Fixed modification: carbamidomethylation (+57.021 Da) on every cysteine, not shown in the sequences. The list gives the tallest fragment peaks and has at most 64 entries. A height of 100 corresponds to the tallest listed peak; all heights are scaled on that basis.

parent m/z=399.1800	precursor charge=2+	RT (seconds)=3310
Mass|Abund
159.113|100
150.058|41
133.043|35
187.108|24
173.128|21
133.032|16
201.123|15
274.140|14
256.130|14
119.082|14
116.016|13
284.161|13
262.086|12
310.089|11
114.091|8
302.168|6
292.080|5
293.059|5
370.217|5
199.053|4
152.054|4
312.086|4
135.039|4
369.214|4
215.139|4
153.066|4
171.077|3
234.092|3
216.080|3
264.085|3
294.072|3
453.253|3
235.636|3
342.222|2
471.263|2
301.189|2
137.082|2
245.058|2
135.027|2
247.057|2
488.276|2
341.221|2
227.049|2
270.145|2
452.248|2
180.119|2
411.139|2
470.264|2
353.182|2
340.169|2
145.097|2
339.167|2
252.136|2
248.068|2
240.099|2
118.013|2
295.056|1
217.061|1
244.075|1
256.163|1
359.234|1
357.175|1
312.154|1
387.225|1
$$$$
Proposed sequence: SVSLTCM (strong)
Mods: only the fixed ones | Matched intensity: 70% | Termini: one end was not made by the enzyme | Residues whose order the peaks leave open: S1-V2
Peak annotations: 150.058 is y1 | 310.089 is y2 | 411.139 is y3 | 187.108 is b2 | 274.140 is b3 | 387.225 is b4 | 488.276 is b5 | 292.080 is y2-H2O | 256.130 is b3-H2O | 369.214 is b4-H2O | 470.264 is b5-H2O | 159.113 is a2 | 173.128 is SL-CO internal | 201.123 is SL internal | 215.139 is LT internal | 234.092 is TC-CO internal | 244.075 is TC-H2O internal | 262.086 is TC internal | 284.161 is SLT-H2O internal | 302.168 is SLT internal | 133.043 is imm C(cam)

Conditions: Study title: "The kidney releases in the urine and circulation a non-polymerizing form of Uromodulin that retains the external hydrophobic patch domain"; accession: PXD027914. The specimen is from Homo sapiens. Sample conditions: material: urine; method: Orbitrap Exploris 480, FAIMS 3 compensation voltages, 180 min gradient. Proteins were cut into peptides with trypsin. Fragmentation by HCD.